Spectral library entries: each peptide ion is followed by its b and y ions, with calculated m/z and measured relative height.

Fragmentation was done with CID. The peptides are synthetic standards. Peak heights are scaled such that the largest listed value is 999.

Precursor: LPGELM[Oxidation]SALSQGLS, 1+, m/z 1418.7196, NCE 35
397.208 16 b4
491.246 20 y5
510.292 3 b5
604.330 14 y6
657.328 63 b6
675.367 11 y7
744.360 43 b7
762.399 13 y8
815.397 376 b8
909.435 54 y9
928.481 413 b9
1015.513 104 b10
1022.519 55 y10
1143.571 482 b11
1151.561 4 y11
1200.593 287 b12
1208.583 98 y12
1305.635 159 y13
1313.677 999 b13

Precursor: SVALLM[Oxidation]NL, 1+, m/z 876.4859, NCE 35
246.145 4 y2
258.145 14 b3
371.229 71 b4
393.180 559 y3
484.313 189 b5
506.264 513 y4
619.348 480 y5
631.348 508 b6
690.385 999 y6
745.391 586 b7
789.454 7 y7

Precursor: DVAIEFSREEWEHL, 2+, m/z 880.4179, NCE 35
269.161 88 y2
286.140 45 b3
398.203 41 y3
399.224 35 b4
459.738 4 b8++
524.259 10 b9++
528.266 20 b5
543.254 6 y8++
584.283 78 y4
588.780 14 b10++
616.788 31 y9++
675.335 25 b6
681.310 49 y10++
681.820 49 b11++
713.325 43 y5
737.852 61 y11++
746.341 42 b12++
762.367 18 b7
773.370 109 y12++
814.871 999 b13++
822.904 417 y13++
842.368 43 y6
918.468 47 b8
998.469 33 y7
1047.510 80 b9
1085.501 64 y8
1176.553 235 b10
1232.569 95 y9
1361.612 87 y10
1362.632 217 b11
1474.696 25 y11
1491.675 422 b12
1545.733 14 y12
1628.734 3 b13

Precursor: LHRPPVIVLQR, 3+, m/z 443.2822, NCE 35
126.079 1 b2++
152.092 1 y2++
175.119 48 y1
204.129 2 b3++
208.634 10 y3++
251.150 166 b2
258.169 51 y4++
301.182 89 b5++
303.178 106 y2
314.711 82 y5++
350.716 478 b6++
364.245 8 y6++
407.251 571 b3
407.258 571 b7++
412.771 20 y7++
416.262 432 y3
456.793 221 b8++
461.298 151 y8++
504.304 11 b4
513.335 59 b9++
515.330 475 y4
539.348 999 y9++
577.364 24 b10++
601.357 15 b5
607.878 509 y10++
628.414 306 y5
700.425 245 b6
727.482 22 y6
813.509 91 b7
824.535 8 y7
912.578 16 b8
921.588 16 y8
1025.662 2 b9

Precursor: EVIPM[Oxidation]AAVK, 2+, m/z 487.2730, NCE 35
147.113 10 y1
229.118 79 b2
246.181 14 y2
268.149 1 y5++
316.675 907 y6++
317.218 907 y3
342.202 66 b3
373.217 78 y7++
388.255 24 y4
439.255 3 b4
535.291 16 y5
632.344 999 y6
657.328 1 b6
728.365 3 b7
745.428 101 y7
827.433 10 b8
844.496 2 y8

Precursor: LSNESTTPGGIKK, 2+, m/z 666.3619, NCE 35
201.123 15 b2
275.208 60 y2
300.197 2 y6++
315.166 28 b3
388.292 15 y3
401.245 20 y8++
444.209 185 b4
445.313 84 y4
502.335 72 y5
509.282 46 y10++
531.241 57 b5
566.304 406 y11++
593.309 32 b12++
599.388 999 y6
609.820 528 y12++
632.289 31 b6
700.435 350 y7
733.336 44 b7
801.483 415 y8
830.389 10 b8
888.515 827 y9
944.432 13 b10
1017.557 174 y10
1057.516 73 b11
1131.600 95 y11
1185.611 49 b12
1218.632 11 y12

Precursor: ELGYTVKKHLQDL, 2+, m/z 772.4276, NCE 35
243.134 14 b2
247.129 8 y2
300.155 16 b3
375.187 48 y3
377.216 3 y6++
396.219 3 b7++
441.264 5 y7++
460.266 2 b8++
463.219 20 b4
488.271 42 y4
490.798 22 y8++
541.322 51 y9++
564.266 20 b5
585.338 18 b10++
622.854 116 y10++
625.330 270 y5
649.367 238 b11++
651.364 312 y11++
663.335 38 b6
706.880 999 b12++
707.906 192 y12++
753.425 204 y6
791.430 19 b7
881.520 274 y7
919.525 184 b8
980.589 159 y8
1056.584 23 b9
1081.636 227 y9
1169.668 143 b10
1244.700 13 y10
1297.726 2 b11
1301.721 54 y11
1412.753 1 b12
1414.805 3 y12

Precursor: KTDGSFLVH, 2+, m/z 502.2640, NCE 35
156.077 445 y1
230.150 51 b2
245.119 1 b5++
255.145 142 y2
258.152 1 y4++
318.653 1 b6++
330.179 3 y6++
345.177 130 b3
368.229 46 y3
375.195 5 b7++
387.693 12 y7++
402.198 4 b4
424.729 13 b8++
438.217 23 y8++
489.230 50 b5
515.298 51 y4
602.330 24 y5
636.299 44 b6
659.351 187 y6
749.383 156 b7
774.378 305 y7
848.451 999 b8
875.426 679 y8